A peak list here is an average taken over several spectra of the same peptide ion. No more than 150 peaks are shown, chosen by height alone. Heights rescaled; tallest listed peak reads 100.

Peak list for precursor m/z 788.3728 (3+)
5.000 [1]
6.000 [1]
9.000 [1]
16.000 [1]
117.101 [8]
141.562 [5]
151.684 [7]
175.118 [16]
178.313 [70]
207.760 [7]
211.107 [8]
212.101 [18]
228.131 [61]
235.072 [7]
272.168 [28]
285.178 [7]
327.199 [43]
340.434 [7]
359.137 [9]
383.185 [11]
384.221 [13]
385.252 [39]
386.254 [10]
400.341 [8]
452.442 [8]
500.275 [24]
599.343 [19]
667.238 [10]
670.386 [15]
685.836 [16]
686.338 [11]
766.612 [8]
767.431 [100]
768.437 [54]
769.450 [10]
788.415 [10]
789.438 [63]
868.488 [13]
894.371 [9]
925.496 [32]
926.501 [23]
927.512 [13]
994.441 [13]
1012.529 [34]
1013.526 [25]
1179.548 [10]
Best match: VQVVM[+15.9949]SDM[+15.9949]APNM[+15.9949]SGTPAVDIPR, firm, 99%
Mods: oxidation on M5, oxidation on M8 and oxidation on M12
Formula: C97H163N27O35S3
Monoisotopic mass: 2362.0967 Da
Backbone bonds with an ion: 13 of 21
Protein match: Ribosomal RNA large subunit methyltransferase E (rlmE, P0C0R7)
Location: 118-139
Residues the ladder does not order: V1-Q2, V4-A9, P10-M12
Fragment matches:
ion	m/z
y(1) +R	175.118
y(2) +P	272.168
y(3) +I	385.252
y(4) +D	500.275
y(5) +V	599.343
y(6) +A	670.386
y(7) +P	767.431
y(7)++	384.221
y(8) +T	868.488
y(9) +G	925.496
y(10) +S	1012.529
y(13)++ +PNM[+15.9949]	685.836
b(2) +VQ	228.131
b(3) +V	327.199
b(2)-NH3	211.107
internal PN	212.101
internal M[+15.9949]S	235.072
internal PNM[+15.9949]	359.137
internal PAVD	383.185
y(3) iso1	386.254
y(13)++ iso1	686.338
y(7) iso1	768.437
y(7) iso2	769.450
y(9) iso1	926.501
y(9) iso2	927.512
y(10) iso1	1013.526

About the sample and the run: Derived from Escherichia coli. How were the ions fragmented? By HCD.